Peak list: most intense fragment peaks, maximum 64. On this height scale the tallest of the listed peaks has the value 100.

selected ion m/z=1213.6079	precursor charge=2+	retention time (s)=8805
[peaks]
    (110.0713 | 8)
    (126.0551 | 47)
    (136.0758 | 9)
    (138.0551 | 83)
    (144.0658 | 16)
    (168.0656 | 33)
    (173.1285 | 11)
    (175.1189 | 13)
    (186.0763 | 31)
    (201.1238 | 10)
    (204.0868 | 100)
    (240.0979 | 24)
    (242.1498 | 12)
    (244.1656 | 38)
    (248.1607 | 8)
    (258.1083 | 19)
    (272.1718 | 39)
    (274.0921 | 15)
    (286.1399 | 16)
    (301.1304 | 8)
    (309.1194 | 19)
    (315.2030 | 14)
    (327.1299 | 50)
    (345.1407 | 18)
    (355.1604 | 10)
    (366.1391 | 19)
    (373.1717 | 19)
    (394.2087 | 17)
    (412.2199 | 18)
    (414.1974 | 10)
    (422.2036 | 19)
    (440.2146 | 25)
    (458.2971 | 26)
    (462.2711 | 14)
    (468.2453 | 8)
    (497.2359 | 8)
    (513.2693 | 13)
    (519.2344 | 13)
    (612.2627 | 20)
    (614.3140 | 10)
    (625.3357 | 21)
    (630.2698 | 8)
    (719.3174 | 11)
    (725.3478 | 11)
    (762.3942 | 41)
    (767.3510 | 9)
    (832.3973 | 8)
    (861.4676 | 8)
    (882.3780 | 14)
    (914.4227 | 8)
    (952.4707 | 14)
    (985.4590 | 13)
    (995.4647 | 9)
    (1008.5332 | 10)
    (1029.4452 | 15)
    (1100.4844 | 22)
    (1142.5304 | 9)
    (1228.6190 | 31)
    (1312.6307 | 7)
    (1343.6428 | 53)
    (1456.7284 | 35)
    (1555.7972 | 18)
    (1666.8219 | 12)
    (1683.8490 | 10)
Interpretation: EQSIGDIQVLN(+0.98)GYFVHYFAPK
Confidence: 99%
PTMs: deamidation on N11
Molecular formula: C114H164N26O33
Monoisotopic mass: 2425.1954 Da
Intensity explained: 48%
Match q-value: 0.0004
Organism: Homo sapiens
Annotation:
- immonium H, 110.0713
- immonium Y, 136.0758
- internal-SI-CO, 173.1285
- internal-SI, 201.1238
- b2-H2O, 240.0979
- internal-IQ, 242.1498
- y2, 244.1656
- b2, 258.1083
- internal-IGD, 286.1399
- internal-HY, 301.1304
- y3, 315.2030
- b3-H2O, 327.1299
- b3, 345.1407
- internal-SIGD, 373.1717
- internal-GDIQ, 414.1974
- b4-H2O, 440.2146
- y4, 462.2711
- b5-H2O, 497.2359
- internal-HYFA, 519.2344
- b6-H2O, 612.2627
- y5, 625.3357
- b6, 630.2698
- b7-H2O, 725.3478
- y6, 762.3942
- y7, 861.4676
- b9-H2O, 952.4707
- y8, 1008.5332
- y10, 1228.6190
- y11, 1343.6428
- y12, 1456.7284
- y13, 1555.7972
- y14-NH3, 1666.8219
- y14, 1683.8490

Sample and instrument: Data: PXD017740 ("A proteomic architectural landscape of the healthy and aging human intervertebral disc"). The sample derives from Homo sapiens. The sample: material: intervertebral disc; extract: 4M guanidine hydrochloride extract, tryptic peptides; fraction: high pH reversed-phase fraction 2. The proteins had been digested by trypsin. Which instrument and fragmentation? Orbitrap Fusion Lumos and HCD.